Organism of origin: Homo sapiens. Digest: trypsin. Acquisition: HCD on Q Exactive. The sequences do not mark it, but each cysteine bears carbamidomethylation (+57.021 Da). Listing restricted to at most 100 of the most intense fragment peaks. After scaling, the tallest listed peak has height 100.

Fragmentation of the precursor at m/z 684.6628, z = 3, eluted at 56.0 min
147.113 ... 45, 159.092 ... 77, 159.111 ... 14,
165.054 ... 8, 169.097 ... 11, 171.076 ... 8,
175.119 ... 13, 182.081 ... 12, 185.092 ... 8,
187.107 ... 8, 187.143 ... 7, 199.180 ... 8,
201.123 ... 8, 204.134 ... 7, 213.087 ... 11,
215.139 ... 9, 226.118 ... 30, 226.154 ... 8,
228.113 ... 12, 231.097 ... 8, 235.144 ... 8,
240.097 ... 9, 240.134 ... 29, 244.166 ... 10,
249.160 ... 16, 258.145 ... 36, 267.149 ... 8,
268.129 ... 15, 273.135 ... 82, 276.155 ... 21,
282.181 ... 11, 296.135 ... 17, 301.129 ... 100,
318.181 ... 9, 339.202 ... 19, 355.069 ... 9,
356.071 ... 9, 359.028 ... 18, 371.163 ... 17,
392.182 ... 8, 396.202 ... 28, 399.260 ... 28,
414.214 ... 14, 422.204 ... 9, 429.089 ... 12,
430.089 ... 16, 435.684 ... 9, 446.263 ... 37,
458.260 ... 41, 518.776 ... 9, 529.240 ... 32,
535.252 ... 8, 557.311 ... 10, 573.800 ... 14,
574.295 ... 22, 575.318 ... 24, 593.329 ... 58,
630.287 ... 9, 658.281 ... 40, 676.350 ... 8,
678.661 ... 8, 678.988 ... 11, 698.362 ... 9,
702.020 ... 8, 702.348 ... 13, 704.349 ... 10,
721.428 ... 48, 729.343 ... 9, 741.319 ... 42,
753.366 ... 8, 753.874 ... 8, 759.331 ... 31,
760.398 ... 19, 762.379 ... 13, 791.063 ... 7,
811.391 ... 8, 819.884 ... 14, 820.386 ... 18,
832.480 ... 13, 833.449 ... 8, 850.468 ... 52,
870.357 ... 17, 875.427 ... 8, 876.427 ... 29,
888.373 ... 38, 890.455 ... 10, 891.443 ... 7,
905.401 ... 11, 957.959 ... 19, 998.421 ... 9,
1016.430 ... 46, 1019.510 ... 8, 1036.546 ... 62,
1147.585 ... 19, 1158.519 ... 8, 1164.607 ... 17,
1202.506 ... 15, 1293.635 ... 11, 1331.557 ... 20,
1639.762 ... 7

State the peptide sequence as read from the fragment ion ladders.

The precursor is at m/z 684.6628, its charge is 3+, and its neutral mass is 2050.967 Da.

Beginning at water plus a proton (19.018), read the y ions from the C-terminus:
y1 147.113: +128.095 = K
y2 276.155: +129.042 = E
y4 446.263: +170.108 = possibly A + V, or G + L/I
y5 593.329: +147.066 = F
y6 721.428: +128.099 = K
y7 850.468: +129.040 = E
y8 1036.546: +186.078 = W
y9 1164.607: +128.061 = Q
y10 1293.635: +129.028 = E
What is left from the last y ion to MH+: 758.34 = a gap of unknown composition

For the b series, read from the N-terminus and start from a proton (1.007):
b2 301.129: +300.122 = possibly H + Y, or N + W
b3 414.214: +113.085 = L/I
b4 529.240: +115.026 = D
b5 658.281: +129.041 = E
b6 759.331: +101.050 = T
b7 888.373: +129.042 = E
b8 1016.430: +128.057 = Q
b9 1202.506: +186.076 = W
b10 1331.557: +129.051 = E

So far the sequence reads [300.122 Da]LDETEQWEKF[170.108 Da]EK, with masses in place of the unread parts. L = Leu or Ile.

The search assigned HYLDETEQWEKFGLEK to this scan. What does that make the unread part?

The gap of 300.122 is HY, calculated 300.122.
The gap of 170.108 is GL, calculated 170.106.
Whole peptide: calculated 2050.964 Da, measured 2050.967.

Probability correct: 99%
Fragment matches:
b2	301.129
a2	273.135
Imm-W	159.092
y8	1036.546
y5	593.329
y7	850.468
y6	721.428
b8	1016.430
y1	147.113
b6-H2O	741.319
b5	658.281
b7	888.373
y4	446.263
y2-H2O	258.145
b4	529.240
b6	759.331
y14++	876.427
b3-H2O	396.202
y5-H2O	575.318
y9-NH3++	574.295
y2	276.155
b10	1331.557
y15++	957.959
y9-NH3	1147.585
y13++ isotope	820.386
b7-H2O	870.357
y9	1164.607
b6-H2O++	371.163
b9	1202.506
y13++	819.884
y9-H2O++	573.800
b3	414.214
y12++	762.379
internal-ET-H2O	213.087
prec-NH3+++	678.988
y10	1293.635
b7-H2O++	435.684
b8-H2O	998.421
a5	630.287
y8++	518.776
internal-FGL	318.181
y12-H2O++ isotope	753.874
y12-H2O++	753.366
internal-YLD	392.182
internal-ET	231.097
y8-NH3	1019.510
prec-H2O+++	678.661